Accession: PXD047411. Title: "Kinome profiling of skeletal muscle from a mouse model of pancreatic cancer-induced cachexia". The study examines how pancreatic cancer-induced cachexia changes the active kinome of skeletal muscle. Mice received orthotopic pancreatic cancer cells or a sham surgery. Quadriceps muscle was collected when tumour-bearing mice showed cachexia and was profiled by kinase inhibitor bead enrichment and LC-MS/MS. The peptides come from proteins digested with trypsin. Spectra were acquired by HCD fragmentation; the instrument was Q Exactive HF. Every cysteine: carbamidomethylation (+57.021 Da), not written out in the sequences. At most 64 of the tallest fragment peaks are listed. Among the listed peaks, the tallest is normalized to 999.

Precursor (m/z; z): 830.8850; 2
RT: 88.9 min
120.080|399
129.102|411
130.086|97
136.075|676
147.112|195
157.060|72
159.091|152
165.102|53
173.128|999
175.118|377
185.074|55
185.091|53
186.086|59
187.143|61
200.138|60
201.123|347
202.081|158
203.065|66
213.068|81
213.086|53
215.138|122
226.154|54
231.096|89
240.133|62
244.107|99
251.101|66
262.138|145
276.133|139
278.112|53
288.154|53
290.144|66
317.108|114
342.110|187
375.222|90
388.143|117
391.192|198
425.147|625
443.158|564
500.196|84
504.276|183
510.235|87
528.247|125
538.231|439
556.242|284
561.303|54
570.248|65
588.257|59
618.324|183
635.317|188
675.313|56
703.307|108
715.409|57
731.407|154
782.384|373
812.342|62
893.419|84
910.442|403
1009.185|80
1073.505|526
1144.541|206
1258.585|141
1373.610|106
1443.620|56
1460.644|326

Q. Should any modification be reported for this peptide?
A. Negative.

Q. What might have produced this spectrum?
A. SISDNAYQFMLTDR
Probability correct: 0.99

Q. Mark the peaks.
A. 120.08 imm F; 136.08 imm Y; 173.13 a2; 175.12 y1; 186.09 internal-NA; 187.14 internal-LT-CO; 201.12 b2; 203.07 internal-SD; 215.14 internal-LT; 276.13 internal-QF; 288.15 b3; 290.14 y2; 317.11 internal-SDN; 388.14 internal-SDNA; 391.19 y3; 500.20 b5-NH3; 504.28 y4; 510.24 internal-AYQF; 528.25 y8-H2O²⁺; 570.25 b6-H2O; 588.26 b6; 635.32 y5; 782.38 y6; 893.42 y7-NH3; 910.44 y7; 1073.51 y8; 1144.54 y9; 1258.59 y10; 1373.61 y11; 1443.62 y12-NH3; 1460.64 y12

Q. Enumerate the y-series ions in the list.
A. y1, y2, y3, y4, y5, y6, y7, y8, y9, y10, y11 and y12.

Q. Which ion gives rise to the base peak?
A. The ion at m/z 173.128 is a2, corresponding to the first 2 residues (SI), charge 1+, minus CO.

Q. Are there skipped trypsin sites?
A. No site was missed.